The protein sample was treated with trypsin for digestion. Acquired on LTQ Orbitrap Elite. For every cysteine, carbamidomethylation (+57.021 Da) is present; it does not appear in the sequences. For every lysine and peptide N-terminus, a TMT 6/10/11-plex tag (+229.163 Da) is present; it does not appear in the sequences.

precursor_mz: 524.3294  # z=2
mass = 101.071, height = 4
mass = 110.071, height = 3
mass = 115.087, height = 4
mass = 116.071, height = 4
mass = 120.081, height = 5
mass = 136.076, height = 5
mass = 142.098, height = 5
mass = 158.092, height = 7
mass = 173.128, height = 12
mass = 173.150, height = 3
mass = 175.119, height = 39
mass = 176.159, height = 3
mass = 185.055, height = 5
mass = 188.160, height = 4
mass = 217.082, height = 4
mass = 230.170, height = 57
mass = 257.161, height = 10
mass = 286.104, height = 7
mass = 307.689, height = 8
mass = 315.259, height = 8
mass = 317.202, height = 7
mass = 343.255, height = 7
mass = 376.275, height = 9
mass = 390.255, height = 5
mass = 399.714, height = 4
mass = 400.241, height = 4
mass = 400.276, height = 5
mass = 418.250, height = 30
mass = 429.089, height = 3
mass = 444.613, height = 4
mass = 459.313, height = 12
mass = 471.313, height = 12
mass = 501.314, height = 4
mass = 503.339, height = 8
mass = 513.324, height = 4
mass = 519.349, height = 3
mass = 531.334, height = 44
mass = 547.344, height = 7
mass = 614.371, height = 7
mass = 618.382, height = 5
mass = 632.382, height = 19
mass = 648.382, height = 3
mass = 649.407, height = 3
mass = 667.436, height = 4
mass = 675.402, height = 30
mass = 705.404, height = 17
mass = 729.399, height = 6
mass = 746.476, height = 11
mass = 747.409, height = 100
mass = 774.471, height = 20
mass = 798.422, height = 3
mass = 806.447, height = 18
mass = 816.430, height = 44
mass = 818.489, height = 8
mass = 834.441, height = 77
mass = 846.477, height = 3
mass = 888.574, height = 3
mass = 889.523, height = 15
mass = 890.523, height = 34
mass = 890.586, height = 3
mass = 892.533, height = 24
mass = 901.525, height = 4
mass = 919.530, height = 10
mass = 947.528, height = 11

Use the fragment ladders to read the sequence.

The precursor sits at m/z 524.3294 with charge 2+, so the neutral mass is 1046.644 Da.

y series, read from the C-terminus, starting from water plus a proton (19.018):
y1 175.119: +156.101 = R
y 501.314: +326.195 = a stretch of undetermined residues
y 648.382: +147.068 = F
y 705.404: +57.022 = G
Step from the last y ion to MH+: 342.25 = L/I with the terminal +229.16

Reading the b ions from the N-terminus, with a proton (1.007) as the start:
b1 343.255: +342.248 = L/I with the terminal +229.16
b2 400.276: +57.021 = G
b3 547.344: +147.068 = F
b4 618.382: +71.038 = A
b5 675.402: +57.020 = G
b6 774.471: +99.069 = V
Step from the final b ion to the whole peptide (MH+ - H2O): 255.17 = possibly R + V (order not shown)

Given the precursor mass, the b ion at 774.471 and the y ion at 175.119 break bonds that are 99.07 apart: V

Spectrum assigned to LGFAGVVR (calc. 1046.644 Da). The masses do not tell L from I, so that choice is not read from the ladders.

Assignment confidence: 99%
Peak identities:
120.081: immonium F
158.092: y1-NH3
175.119: y1
230.170: whole tag
257.161: y2-NH3
315.259: a1
343.255: b1
400.276: b2
501.314: y5
519.349: a3
547.344: b3
618.382: b4
648.382: y6
675.402: b5
705.404: y7
746.476: a6
774.471: b6